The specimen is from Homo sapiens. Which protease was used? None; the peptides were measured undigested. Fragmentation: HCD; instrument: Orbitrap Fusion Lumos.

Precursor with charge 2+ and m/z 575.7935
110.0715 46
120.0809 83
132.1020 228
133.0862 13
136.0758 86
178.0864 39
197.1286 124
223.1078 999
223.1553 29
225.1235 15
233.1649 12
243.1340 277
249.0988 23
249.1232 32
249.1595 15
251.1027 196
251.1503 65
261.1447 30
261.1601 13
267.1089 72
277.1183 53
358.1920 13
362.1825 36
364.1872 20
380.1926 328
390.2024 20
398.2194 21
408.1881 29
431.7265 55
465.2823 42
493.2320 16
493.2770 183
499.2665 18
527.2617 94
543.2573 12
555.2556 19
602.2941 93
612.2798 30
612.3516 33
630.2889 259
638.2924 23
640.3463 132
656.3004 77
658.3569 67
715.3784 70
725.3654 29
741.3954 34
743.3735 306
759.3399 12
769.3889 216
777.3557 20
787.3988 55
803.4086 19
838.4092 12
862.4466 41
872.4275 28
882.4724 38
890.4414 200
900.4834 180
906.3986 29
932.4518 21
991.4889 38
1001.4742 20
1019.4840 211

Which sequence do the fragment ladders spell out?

Neutral mass 1149.572 Da (precursor m/z 575.7935, 2+).

Here is the y series, read from the C-terminus and starting from water plus a proton (19.018):
y1 132.1020: +113.0842 = L/I
y2 261.1447: +129.0427 = E
y(n) 658.3569: +397.2122 = an open gap
y(n) 787.3988: +129.0419 = E
y(n) 900.4834: +113.0846 = L/I
From the final y ion to the whole peptide (MH+): 250.10 = a gap consistent with C + F, or S + Y

b series from the N-terminal end, starting value H+ (1.007):
b2 251.1027: +250.0954 = a gap consistent with C + F, or S + Y
b3 364.1872: +113.0845 = L/I
b4 493.2320: +129.0448 = E
b5 630.2889: +137.0569 = H
b6 743.3735: +113.0846 = L/I
b7 890.4414: +147.0679 = F
b8 1019.4840: +129.0426 = E
Last b ion to MH+ minus water: 113.09 = L/I

These singly charged ions give only part of the sequence: [gap 250.0954]LEHLFEL. L stands for leucine or isoleucine, which have the same mass.

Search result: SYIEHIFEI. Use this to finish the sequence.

Gap 250.0954 -> SY (250.095)
Total: 1149.571 Da calculated, 1149.572 Da from the precursor.

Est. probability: 99%
Peak identities:
- 132.10: y1
- 261.14: y2
- 658.36: y5
- 787.40: y6
- 900.48: y7
- 251.10: b2
- 364.19: b3
- 493.23: b4
- 630.29: b5
- 743.37: b6
- 890.44: b7
- 1019.48: b8
- 243.13: y2-H2O
- 390.20: y3-H2O
- 640.35: y5-H2O
- 769.39: y6-H2O
- 882.47: y7-H2O
- 612.28: b5-H2O
- 725.37: b6-H2O
- 872.43: b7-H2O
- 1001.47: b8-H2O
- 223.11: a2
- 602.29: a5
- 715.38: a6
- 862.45: a7
- 991.49: a8
- 223.16: internal HI-CO
- 233.16: internal IF-CO
- 249.10: internal EH-H2O
- 249.12: internal FE-CO
- 251.15: internal HI
- 261.16: internal IF
- 267.11: internal EH
- 277.12: internal FE
- 362.18: internal IEH-H2O
- 380.19: internal IEH
- 398.22: internal HIF
- 493.28: internal IEHI
- 527.26: internal EHIF
- 543.26: internal YIEH
- 110.07: immonium H
- 120.08: immonium F
- 136.08: immonium Y